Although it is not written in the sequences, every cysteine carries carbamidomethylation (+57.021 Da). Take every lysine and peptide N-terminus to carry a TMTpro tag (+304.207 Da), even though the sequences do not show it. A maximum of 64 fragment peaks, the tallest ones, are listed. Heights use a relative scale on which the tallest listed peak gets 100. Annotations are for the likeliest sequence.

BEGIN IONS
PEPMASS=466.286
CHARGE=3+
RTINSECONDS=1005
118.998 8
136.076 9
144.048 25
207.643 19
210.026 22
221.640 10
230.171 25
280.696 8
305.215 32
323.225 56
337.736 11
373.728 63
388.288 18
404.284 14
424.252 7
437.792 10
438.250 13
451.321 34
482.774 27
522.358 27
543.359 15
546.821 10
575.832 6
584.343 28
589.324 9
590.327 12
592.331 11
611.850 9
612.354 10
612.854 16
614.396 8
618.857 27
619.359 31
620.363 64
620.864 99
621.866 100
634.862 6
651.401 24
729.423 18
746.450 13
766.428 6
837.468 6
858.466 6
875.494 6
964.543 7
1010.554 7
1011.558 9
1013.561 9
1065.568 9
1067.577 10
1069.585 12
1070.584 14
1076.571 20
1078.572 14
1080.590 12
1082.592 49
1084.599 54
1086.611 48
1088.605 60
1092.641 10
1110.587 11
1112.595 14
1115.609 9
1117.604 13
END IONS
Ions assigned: b4^2+ (373.728), y1 (451.321), cleaved tag (305.215), y2 (522.358), y3 (651.401), b4-17 (729.423), b2-17 (543.359), b1 (404.284), b5^2+ (438.250), b4 (746.450), b3-17 (614.396), b2^2+ (280.696), b5-17 (858.466), b5 (875.494), y4 (766.428), y5 (837.468)
Sequences that fit:
1. VRADEAK [0.99]
Modified residues: only the fixed ones
Molecular formula: C48[13C]14H107N13[15N]4O18
Source protein: Laminin subunit beta-1 (Lamb1, P02469)
Taxon: Mus musculus
Order not shown by the fragments: none

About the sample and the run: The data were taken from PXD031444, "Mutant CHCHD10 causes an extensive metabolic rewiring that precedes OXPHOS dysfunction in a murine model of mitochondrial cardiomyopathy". Sample source (organism): Mus musculus. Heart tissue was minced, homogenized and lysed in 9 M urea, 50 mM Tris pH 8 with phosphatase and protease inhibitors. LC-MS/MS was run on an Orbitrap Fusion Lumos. The sample: material: heart. Enzyme used for proteolysis: trypsin. Instrument: Orbitrap Fusion Lumos, HCD.